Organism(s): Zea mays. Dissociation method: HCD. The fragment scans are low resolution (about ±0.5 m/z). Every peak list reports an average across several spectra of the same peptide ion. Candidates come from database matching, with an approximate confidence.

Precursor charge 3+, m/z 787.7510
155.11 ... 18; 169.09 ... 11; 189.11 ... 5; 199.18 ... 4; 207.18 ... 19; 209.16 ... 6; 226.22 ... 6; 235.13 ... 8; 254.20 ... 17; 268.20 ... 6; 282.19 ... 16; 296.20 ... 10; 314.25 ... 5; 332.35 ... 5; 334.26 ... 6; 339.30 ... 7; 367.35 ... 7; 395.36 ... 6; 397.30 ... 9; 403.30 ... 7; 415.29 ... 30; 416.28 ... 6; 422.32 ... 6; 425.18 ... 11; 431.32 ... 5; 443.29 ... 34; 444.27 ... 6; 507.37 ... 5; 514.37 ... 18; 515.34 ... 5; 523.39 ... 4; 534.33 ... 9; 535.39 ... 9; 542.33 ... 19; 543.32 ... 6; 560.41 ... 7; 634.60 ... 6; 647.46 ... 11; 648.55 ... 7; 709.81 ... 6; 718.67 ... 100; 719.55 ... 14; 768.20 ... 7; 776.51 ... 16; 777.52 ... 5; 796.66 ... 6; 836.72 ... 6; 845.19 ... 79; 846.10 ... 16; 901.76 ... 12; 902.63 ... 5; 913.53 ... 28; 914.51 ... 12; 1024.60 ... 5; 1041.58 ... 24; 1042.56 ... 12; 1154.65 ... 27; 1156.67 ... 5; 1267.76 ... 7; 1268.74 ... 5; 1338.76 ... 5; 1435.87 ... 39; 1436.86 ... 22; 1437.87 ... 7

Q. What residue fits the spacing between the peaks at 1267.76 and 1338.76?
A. That is a gap of 71.00, so it matches alanine (A) (residue mass 71.04).

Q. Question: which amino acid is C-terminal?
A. That is arginine (R).

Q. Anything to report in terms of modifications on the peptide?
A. No modification to report.

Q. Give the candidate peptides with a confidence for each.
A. EPSFVIPGVPAIIQHEIMNNR
Confidence: 99%

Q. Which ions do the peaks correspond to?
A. {"718.67": "y12^2+", "845.19": "y15^2+", "1435.87": "y12", "443.29": "b4-18", "913.53": "y7", "1154.65": "y9", "1041.58": "y8", "1436.86": "y12 M+1", "542.33": "b5-18", "776.51": "y6", "1042.56": "y8 M+1", "901.76": "y16^2+", "647.46": "y5", "296.20": "b3-18", "534.33": "y4", "560.41": "b5", "1267.76": "y10", "403.30": "y3", "768.20": "y13^2+", "796.66": "y14^2+", "209.16": "b2-18", "444.27": "b4-18 M+1", "543.32": "b5-18 M+1", "777.52": "y6 M+1", "314.25": "b3", "1338.76": "y11", "1268.74": "y10 M+1", "199.18": "a2"}

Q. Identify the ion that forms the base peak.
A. The annotation at m/z 718.67 is y12^2+, which stands for the last 12 residues (PAIIQHEIMNNR), charge 2+.

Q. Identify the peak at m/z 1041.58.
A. m/z 1041.58 is labelled y8, which refers to the last 8 residues (QHEIMNNR), charge 1+.